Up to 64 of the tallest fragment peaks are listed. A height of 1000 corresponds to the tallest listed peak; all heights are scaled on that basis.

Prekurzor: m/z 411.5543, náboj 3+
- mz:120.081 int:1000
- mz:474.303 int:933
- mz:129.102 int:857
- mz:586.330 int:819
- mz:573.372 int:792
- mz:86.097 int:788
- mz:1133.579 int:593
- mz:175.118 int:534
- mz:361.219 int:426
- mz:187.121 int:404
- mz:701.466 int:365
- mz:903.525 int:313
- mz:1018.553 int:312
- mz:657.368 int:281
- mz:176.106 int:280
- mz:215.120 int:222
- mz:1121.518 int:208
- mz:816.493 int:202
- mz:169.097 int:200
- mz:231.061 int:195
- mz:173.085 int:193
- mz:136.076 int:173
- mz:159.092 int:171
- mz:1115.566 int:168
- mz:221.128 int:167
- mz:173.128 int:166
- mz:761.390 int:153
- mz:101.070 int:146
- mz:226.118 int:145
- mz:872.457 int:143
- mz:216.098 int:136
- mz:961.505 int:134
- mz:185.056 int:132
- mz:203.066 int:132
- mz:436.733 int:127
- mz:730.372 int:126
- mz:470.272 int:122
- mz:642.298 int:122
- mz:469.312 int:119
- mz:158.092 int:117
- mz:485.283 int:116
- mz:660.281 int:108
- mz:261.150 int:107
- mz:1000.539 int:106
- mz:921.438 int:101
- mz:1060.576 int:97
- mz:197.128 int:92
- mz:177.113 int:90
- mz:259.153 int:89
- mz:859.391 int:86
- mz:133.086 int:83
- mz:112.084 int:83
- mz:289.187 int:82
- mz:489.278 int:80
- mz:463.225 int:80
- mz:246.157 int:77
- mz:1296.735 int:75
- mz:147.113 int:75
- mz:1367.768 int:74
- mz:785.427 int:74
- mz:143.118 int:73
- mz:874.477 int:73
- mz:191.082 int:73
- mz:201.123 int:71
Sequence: VDDSDKVLSVR
Conf.: 99%
Alternatives: none
PTMs: none
Monoisotopic mass: 1231.6408 Da
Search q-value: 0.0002
Protein: Beta-fructofuranosidase (LOC112283601, A0A2K1KFF0)
Identified fragments: 86.097 Imm-L/I, 158.092 y1-NH3, 175.118 y1, 361.219 y3, 474.303 y4, 573.372 y5, 660.281 b6, 701.466 y6, 816.493 y7, 903.525 y8, 1000.539 y9-H2O, 1018.553 y9, 1115.566 y10-H2O, 1133.579 y10

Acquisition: Sample conditions: organism: Physcomitrella patens. Digest: trypsin. Analysis was carried out on Q Exactive.